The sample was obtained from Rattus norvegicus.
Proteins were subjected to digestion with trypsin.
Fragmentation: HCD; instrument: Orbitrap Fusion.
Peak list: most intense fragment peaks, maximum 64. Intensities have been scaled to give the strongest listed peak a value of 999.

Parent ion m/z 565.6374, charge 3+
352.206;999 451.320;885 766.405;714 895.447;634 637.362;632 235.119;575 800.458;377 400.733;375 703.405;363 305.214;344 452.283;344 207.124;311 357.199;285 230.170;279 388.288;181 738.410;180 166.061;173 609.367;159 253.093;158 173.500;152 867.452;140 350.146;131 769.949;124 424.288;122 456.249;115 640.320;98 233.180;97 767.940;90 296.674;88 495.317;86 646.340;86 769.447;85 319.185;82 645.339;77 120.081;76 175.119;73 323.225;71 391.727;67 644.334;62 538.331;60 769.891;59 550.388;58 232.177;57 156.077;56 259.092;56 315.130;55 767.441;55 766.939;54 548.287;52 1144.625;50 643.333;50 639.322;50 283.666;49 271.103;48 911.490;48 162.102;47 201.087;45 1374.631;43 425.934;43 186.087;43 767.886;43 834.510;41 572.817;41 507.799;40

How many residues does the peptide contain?
Length: 9 residues.

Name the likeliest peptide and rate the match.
{"(tmtpro)-FNAEEPHDK(tmtpro)": "99%"}

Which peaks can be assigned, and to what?
* 120.081 = immonium F
* 186.087 = int(NA)
* 201.087 = int(AE)
* 207.124 = int(PH-28)
* 235.119 = int(PH)
* 253.093 = int(HD)
* 259.092 = int(EE)
* 305.214 = cleaved tag
* 315.130 = int(NAE)
* 350.146 = int(PHD)
* 352.206 = y3^2
* 391.727 = y4-18^2
* 400.733 = y4^2
* 424.288 = a1
* 451.320 = y1
* 452.283 = b1
* 456.249 = y5-18^2
* 538.331 = a2
* 609.367 = a3
* 637.362 = b3
* 703.405 = y3
* 738.410 = a4
* 766.405 = b4
* 800.458 = y4
* 867.452 = a5
* 895.447 = b5
* 911.490 = y5-18